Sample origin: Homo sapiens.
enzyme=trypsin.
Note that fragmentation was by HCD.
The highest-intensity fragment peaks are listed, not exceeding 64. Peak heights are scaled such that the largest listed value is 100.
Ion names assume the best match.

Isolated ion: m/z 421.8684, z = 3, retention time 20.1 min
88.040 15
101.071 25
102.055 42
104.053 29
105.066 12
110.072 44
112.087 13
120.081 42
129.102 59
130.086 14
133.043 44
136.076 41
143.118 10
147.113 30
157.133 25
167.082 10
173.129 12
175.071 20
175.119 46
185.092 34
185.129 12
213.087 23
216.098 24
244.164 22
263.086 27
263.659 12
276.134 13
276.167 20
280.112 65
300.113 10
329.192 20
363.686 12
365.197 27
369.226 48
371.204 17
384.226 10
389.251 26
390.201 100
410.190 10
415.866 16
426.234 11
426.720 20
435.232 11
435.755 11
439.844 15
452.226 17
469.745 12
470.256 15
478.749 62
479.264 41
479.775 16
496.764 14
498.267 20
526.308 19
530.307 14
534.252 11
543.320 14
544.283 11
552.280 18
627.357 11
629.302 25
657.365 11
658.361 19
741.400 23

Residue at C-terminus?
It is arginine (R).

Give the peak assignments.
[(175.119, "y1 +R"), (276.167, "y2 +T"), (389.251, "y3 +L"), (526.308, "y4 +H"), (263.659, "y4 2+"), (627.357, "y5 +T"), (741.400, "y6 +N"), (371.204, "y6 2+"), (435.232, "y7 2+ +Q"), (478.749, "y8 2+ +S"), (552.280, "y9 2+ +F"), (426.720, "y7-NH3 2+"), (469.745, "y8-H2O 2+"), (133.043, "a1"), (280.112, "a2"), (415.866, "parent-H2O 3+"), (101.071, "immonium Q"), (110.072, "immonium H"), (112.087, "immonium R-NH3"), (120.081, "immonium F")]

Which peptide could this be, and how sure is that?
C(cam)FSQNTHLTR
Match probability: 0.99
Competing matches: none found

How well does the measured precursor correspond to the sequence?
m/z calculated: 421.8681. Resulting error: +0.6 ppm.

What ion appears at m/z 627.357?
Ion y5 is the peak at m/z 627.357: the last 5 residues (THLTR), charge 1+.